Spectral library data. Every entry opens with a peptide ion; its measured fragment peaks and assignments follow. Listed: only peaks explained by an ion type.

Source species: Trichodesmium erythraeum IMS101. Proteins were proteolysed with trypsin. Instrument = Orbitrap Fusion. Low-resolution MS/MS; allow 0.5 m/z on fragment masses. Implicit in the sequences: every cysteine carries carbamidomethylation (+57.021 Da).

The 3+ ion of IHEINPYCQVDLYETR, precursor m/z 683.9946
136.1 18 imm Y
175.1 14 y1
233.1 19 b2-H2O
251.1 15 b2
276.2 23 y2
304.1 8 b5++
352.7 11 b6++
380.2 23 b3
493.3 13 b4
568.3 29 y4
569.2 10 y4 isotope
579.3 11 a5
590.3 9 b5-NH3
607.3 100 b5
608.3 28 b5 isotope
681.3 50 y5
704.4 12 b6
796.3 83 y6
797.4 37 y6 isotope
867.3 12 b7
895.4 35 y7
896.4 11 y7 isotope
1006.4 8 y8-NH3
1023.4 25 y8
1024.5 12 y8 isotope
1166.5 8 y9-NH3
1183.4 41 y9
1184.5 26 y9 isotope
Confidence: near certain, 99%

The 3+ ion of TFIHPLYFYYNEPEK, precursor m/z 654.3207
129.2 8 y1-H2O
136.1 100 imm Y
147.0 12 y1
221.1 29 a2
249.1 13 b2
355.2 8 y3-H2O or b6++
373.1 63 y3
471.2 18 a4
484.2 22 y4-H2O
499.3 33 b4
500.2 11 b4 isotope
596.3 11 b5
599.3 10 y5-NH3
616.3 21 y5
681.4 13 a6
709.4 22 b6
779.4 50 y6
780.3 24 y6 isotope
872.4 20 b7
942.3 28 y7
943.4 16 y7 isotope
1019.4 17 b8
1020.5 11 b8 isotope
1089.4 13 y8
1090.4 10 y8 isotope
Confidence: near certain, 99%

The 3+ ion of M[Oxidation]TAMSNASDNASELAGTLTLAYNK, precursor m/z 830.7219
129.1 42 y1-H2O
226.1 27 b4++
249.1 62 b2
261.1 40 y2
320.1 63 b3
424.2 79 y3
495.3 96 y4
496.2 38 y4 isotope
590.3 30 y5-H2O or b12-H2O++
608.4 33 y5
652.3 31 b6
709.4 71 y6
720.2 30 b14++
723.2 53 b7
925.3 31 b9
980.5 67 y9
1051.5 100 y10
1052.5 37 y10 isotope
Confidence: very likely, 90%
Other contenders: MTAM[Oxidation]SNASDNASELAGTLTLAYNK | long shot, 5%